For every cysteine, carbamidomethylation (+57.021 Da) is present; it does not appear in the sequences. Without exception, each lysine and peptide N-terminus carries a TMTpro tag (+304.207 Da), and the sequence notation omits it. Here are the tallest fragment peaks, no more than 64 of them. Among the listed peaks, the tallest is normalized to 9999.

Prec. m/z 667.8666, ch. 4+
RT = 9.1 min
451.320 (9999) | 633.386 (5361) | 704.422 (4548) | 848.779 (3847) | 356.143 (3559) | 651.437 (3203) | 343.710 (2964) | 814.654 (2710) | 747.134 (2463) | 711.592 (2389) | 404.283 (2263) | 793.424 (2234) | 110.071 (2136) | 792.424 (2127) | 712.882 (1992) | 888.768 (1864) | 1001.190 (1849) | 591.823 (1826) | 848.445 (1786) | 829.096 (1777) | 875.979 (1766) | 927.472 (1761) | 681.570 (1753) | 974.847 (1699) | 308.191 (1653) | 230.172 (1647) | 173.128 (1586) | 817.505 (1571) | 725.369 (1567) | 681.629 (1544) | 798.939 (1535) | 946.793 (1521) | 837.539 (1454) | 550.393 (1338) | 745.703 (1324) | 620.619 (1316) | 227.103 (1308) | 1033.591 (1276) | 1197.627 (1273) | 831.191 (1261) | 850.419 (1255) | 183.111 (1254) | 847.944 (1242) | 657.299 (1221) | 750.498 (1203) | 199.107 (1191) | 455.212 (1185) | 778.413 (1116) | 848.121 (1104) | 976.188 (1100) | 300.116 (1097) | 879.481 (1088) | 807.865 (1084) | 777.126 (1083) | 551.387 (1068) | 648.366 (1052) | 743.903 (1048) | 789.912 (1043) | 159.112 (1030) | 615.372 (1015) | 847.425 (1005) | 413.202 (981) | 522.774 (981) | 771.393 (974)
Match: VQTALSETQDPEEVSVTVK 0.99
Modifications: only the fixed ones
Formula: C103[13C]14H196N24[15N]4O41
Calculated monoisotopic mass: 2667.4464 Da
Precursor mass error: -3.4 ppm
Share of listed intensity explained: 32%
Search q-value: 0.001
Protein: Clathrin heavy chain 1 (CLTC, Q00610)
Residues: 975-993
Organism: Homo sapiens
Neutral mass: 2667.437 Da
Cleavage: one end was not made by the enzyme
Residues the ladder does not order: Q2-T3, S6-E7, T8-V14
Interpreted peaks:
y1+	451.320
b3+	633.386
b4+	704.422
internal-PEE	356.143
y3+	651.437
b1+	404.283
b5+	817.505
y5+	837.539
y2+	550.393
b7+	1033.591
y4+	750.498
internal-PEEV	455.212
b3-H2O+	615.372

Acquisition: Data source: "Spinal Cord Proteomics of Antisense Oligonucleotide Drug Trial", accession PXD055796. Sample source (organism): Homo sapiens. Experimental condition: run type: fraction series; material: spinal cord tissue; extract: high-pH reversed-phase peptide fraction; fraction: 62. Protein digestion was performed with trypsin. Instrument and fragmentation method: Orbitrap Astral, HCD.